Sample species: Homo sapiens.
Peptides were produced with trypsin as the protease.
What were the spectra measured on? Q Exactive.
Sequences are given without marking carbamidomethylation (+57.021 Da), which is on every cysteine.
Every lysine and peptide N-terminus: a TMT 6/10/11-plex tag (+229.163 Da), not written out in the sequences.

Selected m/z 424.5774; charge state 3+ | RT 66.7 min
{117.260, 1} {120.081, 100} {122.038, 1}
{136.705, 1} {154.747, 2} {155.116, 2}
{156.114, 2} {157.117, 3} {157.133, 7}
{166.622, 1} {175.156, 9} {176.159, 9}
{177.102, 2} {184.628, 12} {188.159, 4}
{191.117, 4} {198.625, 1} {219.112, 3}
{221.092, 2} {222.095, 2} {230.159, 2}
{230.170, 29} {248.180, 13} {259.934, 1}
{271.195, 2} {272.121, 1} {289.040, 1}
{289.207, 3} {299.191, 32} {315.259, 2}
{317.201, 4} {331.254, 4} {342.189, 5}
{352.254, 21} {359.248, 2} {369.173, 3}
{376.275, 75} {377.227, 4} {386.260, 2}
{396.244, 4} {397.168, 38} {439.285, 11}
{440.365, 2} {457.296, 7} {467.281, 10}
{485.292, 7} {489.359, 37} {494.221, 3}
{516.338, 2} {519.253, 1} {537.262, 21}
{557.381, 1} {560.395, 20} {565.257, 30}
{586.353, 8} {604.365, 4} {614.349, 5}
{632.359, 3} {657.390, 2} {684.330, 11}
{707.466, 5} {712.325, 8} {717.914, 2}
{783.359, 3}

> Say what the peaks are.
120.081  Imm-F
191.117  internal-AF-CO
219.112  internal-AF
230.170  intact tag
359.248  y1-NH3
369.173  a1
376.275  y1
396.244  b2-H3PO4
397.168  b1
467.281  b3-H3PO4
489.359  y2
494.221  b2
537.262  a3
560.395  y3
565.257  b3
614.349  b4-H3PO4
684.330  a4
707.466  y4
712.325  b4
783.359  b5

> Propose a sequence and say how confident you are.
S[Phospho]PAFALK [confident]

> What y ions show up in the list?
y1, y2, y3 and y4.

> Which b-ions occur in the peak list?
b1, b2, b3, b4 and b5.

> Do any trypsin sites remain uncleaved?
Zero.